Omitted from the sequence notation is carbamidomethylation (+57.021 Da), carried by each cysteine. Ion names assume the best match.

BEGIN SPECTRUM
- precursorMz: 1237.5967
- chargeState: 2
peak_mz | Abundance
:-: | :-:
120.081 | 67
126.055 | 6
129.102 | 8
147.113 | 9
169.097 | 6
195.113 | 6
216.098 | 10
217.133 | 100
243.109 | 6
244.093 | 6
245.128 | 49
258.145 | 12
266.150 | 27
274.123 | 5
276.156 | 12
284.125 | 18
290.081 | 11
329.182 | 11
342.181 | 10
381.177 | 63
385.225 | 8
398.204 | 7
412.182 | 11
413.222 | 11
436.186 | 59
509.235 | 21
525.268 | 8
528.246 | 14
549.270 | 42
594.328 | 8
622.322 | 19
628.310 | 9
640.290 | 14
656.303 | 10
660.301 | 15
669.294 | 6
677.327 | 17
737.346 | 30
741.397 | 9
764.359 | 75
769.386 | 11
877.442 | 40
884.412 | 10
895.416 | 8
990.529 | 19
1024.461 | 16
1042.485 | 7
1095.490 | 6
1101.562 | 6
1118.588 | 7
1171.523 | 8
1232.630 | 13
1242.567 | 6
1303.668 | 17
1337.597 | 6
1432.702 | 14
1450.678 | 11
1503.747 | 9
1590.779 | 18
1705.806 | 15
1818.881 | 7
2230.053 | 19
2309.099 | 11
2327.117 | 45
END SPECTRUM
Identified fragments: 120.081 (imm. F); 129.102 (y1-H2O); 147.113 (y1); 169.097 (internal PA); 195.113 (internal PP); 216.098 (internal SQ); 217.133 (a2); 243.109 (internal NQ); 244.093 (internal DQ); 245.128 (b2); 258.145 (y2-H2O); 266.150 (internal PPA); 274.123 (internal LC); 276.156 (y2); 284.125 (internal PAD); 290.081 (internal CE); 329.182 (internal LSQ); 342.181 (b3); 381.177 (internal PPAD); 385.225 (a4); 412.182 (internal PADQ); 413.222 (b4); 436.186 (y3); 509.235 (internal PPADQ); 525.268 (internal PADQL); 528.246 (b5); 549.270 (y4); 622.322 (internal PPADQL); 628.310 (a6); 640.290 (internal PADQLD); 656.303 (b6); 660.301 (y5-NH3); 677.327 (y5); 741.397 (a7); 764.359 (y6); 769.386 (b7); 877.442 (y7); 884.412 (b8); 990.529 (y8); 1042.485 (b10); 1101.562 (y9-NH3); 1118.588 (y9); 1171.523 (b11); 1232.630 (y10); 1242.567 (b12); 1303.668 (y11); 1432.702 (y12); 1503.747 (y13); 1590.779 (y14); 1705.806 (y15); 1818.881 (y16); 2230.053 (y20); 2309.099 (y21-H2O); 2327.117 (y21)
Match: FPPADQLDSAEANQLLSQLCEK
Est. probability: 0.99
Chemical formula: C106H168N28O38S; Precursor error: -0.3 ppm; Matched intensity: 91%; Cleavages seen: 21 of 21; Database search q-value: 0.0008; Organism: Spodoptera frugiperda

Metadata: The study's record names Spodoptera frugiperda and Trichoplusia ni. Sample details: strain: Sf21; material: cells; extract: tryptic peptides, high pH reversed-phase prefractionated; method: MaxQuant Andromeda peak list, HCD FTMS. Digestion protease: trypsin. Fragment m/z values are singly charged equivalents where a charge could be assigned, and as recorded otherwise.